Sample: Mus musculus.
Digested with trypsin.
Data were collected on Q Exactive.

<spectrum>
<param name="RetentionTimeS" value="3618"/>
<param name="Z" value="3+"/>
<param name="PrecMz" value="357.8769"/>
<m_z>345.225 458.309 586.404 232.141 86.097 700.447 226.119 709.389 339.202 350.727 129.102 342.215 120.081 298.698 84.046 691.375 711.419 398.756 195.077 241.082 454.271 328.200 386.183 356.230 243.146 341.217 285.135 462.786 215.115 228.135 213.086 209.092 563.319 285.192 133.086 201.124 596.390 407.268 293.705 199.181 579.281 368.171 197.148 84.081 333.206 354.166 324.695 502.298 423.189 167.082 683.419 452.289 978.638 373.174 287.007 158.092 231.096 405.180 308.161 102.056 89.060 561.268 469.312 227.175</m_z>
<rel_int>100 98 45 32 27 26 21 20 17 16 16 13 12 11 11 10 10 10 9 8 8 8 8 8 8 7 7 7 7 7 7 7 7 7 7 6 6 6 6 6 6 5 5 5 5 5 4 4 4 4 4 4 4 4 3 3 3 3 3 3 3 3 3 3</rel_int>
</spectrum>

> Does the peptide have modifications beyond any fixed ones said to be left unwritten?
Modifications to report: none.

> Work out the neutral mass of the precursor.
Computed: 1070.609 Da. Method: (m/z − 1.00728) × 3.

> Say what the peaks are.
y2 +GR 232.141
y3 +L 345.225
y4 +L 458.309
y5 +K 586.404
y5^2+ 293.705
y6 +N 700.447
y6^2+ 350.727
y7^2+ +L 407.268
y1-17 158.092
y2-17 215.115
y3-17 328.200
y5-17^2+ 285.192
y6-17 683.419
y6-17^2+ 342.215
y7-17^2+ 398.756
y8-18^2+ 462.786
b2-18 241.082
b3-18 354.166
b6-18 709.389
a1 102.056
a2 231.096
internal-LL-28 199.181
internal-LL 227.175
internal-LN 228.135
internal-NK 243.146
internal-LNK 356.230
internal-LNKL 469.312
E-18 immonium 84.046
K-17 immonium 84.081
L/I immonium 86.097

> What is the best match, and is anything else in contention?
EELNKLLGR (secure)

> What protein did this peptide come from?
Histone H2A type 1-B (H2ac4, C0HKE1), residues 92 to 100 (other genes whose proteins hold it: 6).

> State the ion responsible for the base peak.
Assignment for m/z 345.225: y3, i.e. the last 3 residues (LGR), charge 1+.

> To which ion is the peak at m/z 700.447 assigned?
The signal at m/z 700.447 corresponds to y6, namely the last 6 residues (NKLLGR), charge 1+.

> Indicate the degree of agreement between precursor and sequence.
The theoretical value, m/z 357.8767, yields a relative error of +0.4 ppm.